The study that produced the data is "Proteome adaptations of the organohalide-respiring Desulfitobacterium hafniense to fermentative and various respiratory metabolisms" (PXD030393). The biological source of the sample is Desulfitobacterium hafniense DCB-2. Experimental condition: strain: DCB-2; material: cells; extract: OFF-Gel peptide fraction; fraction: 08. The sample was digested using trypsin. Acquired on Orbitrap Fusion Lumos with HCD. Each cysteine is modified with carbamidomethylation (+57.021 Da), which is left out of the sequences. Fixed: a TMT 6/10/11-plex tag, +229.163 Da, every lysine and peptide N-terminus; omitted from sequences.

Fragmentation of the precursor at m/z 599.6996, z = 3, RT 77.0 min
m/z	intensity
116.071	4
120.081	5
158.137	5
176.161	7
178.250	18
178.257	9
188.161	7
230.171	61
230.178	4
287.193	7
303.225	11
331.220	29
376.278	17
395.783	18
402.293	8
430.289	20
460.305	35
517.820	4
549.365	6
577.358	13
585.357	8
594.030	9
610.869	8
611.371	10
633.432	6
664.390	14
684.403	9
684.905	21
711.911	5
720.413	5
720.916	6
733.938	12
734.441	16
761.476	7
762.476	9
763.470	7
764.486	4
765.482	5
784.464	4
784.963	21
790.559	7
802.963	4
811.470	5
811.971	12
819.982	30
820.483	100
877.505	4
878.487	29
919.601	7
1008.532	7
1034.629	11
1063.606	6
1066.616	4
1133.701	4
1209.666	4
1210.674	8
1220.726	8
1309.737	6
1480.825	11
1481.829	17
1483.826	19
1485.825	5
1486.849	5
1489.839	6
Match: TVFSVDEGKK
Confidence in the match: near certain, 99%
Modifications: only the fixed ones | Formula: C73[13C]12H140N15[15N]3O23 | From protein: Dinitrogenase iron-molybdenum cofactor biosynthesis protein (Dhaf_0222, B8G0M1) | Peptide ends: one end was not made by the enzyme | Order not shown by the fragments: G8-K9
Marked peaks: 120.08: imm. F, 230.17: cleaved tag, 303.23: a1, 331.22: b1, 376.28: y1, 395.78: y3++, 402.29: a2, 430.29: b2, 460.31: y4++, 517.82: y5++, 549.37: a3, 577.36: b3, 610.87: y7++, 611.37: y7++ isotope, 664.39: b4, 684.40: y8++, 733.94: y9++, 734.44: y9++ isotope, 790.56: y3, 878.49: b6, 919.60: y4, 1034.63: y5, 1133.70: y6, 1220.73: y7